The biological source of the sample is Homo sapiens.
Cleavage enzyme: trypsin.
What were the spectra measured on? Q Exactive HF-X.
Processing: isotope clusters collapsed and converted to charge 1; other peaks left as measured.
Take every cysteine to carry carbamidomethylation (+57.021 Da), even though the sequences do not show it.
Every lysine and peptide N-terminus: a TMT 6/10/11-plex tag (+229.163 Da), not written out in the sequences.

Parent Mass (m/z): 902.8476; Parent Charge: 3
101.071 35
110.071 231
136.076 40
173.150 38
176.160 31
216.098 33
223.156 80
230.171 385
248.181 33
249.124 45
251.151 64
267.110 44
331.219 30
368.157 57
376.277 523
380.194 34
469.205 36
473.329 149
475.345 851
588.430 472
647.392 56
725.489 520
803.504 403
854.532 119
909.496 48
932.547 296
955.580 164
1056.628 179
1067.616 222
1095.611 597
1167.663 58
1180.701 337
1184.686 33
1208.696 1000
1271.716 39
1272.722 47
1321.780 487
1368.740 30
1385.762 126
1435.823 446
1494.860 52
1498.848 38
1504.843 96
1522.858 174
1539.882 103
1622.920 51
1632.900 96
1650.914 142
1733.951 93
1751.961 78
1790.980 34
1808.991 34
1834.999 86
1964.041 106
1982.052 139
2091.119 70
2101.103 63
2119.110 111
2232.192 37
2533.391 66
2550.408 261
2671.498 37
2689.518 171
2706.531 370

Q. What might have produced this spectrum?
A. TKDEYLINSQTTEHIVK
Confidence: almost certain, 99%

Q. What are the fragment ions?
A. 376.277 y1, 475.345 y2, 588.430 y3, 725.489 y4, 854.532 y5, 955.580 y6, 1056.628 y7, 1184.686 y8, 1271.716 y9, 1385.762 y10, 1498.848 y11, 331.219 b1, 803.504 b3, 932.547 b4, 1095.611 b5, 1208.696 b6, 1321.780 b7, 1435.823 b8, 1522.858 b9, 1650.914 b10, 1751.961 b11, 1982.052 b13, 2119.110 b14, 2232.192 b15, 1167.663 y8-NH3, 1368.740 y10-NH3, 1504.843 b9-H2O, 1632.900 b10-H2O, 1733.951 b11-H2O, 1834.999 b12-H2O, 1964.041 b13-H2O, 2101.103 b14-H2O, 1067.616 a5, 1180.701 a6, 1494.860 a9, 1622.920 a10, 2091.119 a14, 2706.531 precursor, 216.098 int. SQ, 223.156 int. HI-CO, 251.151 int. HI, 267.110 int. EH, 368.157 int. TEH, 380.194 int. EHI, 469.205 int. TTEH, 101.071 Q immonium, 110.071 H immonium, 136.076 Y immonium, 230.171 whole tag, 1272.722 y9+i

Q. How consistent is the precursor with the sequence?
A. Taking 902.8476 as the calculated m/z, the error equals +0.1 ppm.

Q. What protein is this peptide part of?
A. Isoleucine--tRNA ligase, mitochondrial (IARS2, Q9NSE4), residues 539 to 555.

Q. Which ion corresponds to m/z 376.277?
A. At m/z 376.277: y1, corresponding to the last residue (K), charge 1+.